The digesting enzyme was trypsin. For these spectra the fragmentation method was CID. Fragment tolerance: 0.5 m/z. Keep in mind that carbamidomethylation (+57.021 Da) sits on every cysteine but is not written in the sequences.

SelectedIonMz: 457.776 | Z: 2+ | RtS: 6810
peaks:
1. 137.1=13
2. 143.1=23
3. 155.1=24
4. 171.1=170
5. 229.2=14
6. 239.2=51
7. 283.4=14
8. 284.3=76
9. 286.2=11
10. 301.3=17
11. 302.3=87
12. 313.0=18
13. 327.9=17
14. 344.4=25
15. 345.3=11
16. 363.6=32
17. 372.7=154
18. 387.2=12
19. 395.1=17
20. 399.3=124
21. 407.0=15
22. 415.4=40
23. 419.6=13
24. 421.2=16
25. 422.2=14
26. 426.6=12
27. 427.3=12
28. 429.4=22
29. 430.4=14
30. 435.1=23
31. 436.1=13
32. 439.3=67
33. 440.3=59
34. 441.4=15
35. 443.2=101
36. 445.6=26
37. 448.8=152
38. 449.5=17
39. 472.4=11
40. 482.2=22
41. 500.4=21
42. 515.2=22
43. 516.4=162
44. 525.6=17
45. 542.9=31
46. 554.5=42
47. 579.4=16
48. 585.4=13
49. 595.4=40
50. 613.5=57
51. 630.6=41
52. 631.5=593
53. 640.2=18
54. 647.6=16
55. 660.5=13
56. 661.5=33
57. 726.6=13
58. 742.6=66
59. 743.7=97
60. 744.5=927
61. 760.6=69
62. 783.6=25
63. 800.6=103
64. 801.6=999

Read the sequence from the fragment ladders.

The precursor ion (m/z 457.776, charge 2+) has a neutral mass of 913.537 Da.

Here is the y series, read from the C-terminus and starting from water plus a proton (19.018):
y 155.1: +136.1 = a stretch of undetermined residues
y 302.3: +147.2 = F
y 415.4: +113.1 = L/I
y 516.4: +101.0 = T
y 631.5: +115.1 = D
y 744.5: +113.0 = L/I
y 801.6: +57.1 = G
Difference between MH+ and the last y ion: 112.9 = L/I

b series, N-terminal residue first, counted from a proton (1.007):
b2 171.1: +170.1 = tentatively A + V, or G + L/I, order unknown
b4 399.3: +228.2 = tentatively D + L/I, or E + V, or M + P, or N + N, order unknown
b5 500.4: +101.1 = T
b7 760.6: +260.2 = tentatively E + M, or F + L/I, or L/I + M(+15.99), or P + Y, order unknown
MH+ less water exceeds the last b ion by 135.9, corresponding to a stretch of undetermined residues

Putting the steps together: LGLDTLF<gap 136.1>. This is not a full sequence. L stands for leucine or isoleucine, which have the same mass.

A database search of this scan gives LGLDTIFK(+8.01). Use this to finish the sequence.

Gap 136.1 -> K(+8.01) (136.109)
Calculated mass 913.536 Da; observed 913.537 Da.

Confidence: 99%
Annotation:
- y1, 155.1
- y2, 302.3
- y3, 415.4
- y4, 516.4
- y5, 631.5
- y6, 744.5
- y6^2, 372.7
- y7, 801.6
- b2, 171.1
- b4, 399.3
- b5, 500.4
- b7, 760.6
- y7-18, 783.6
- b6-18, 595.4
- b7-18, 742.6
- precursor-18^2, 448.8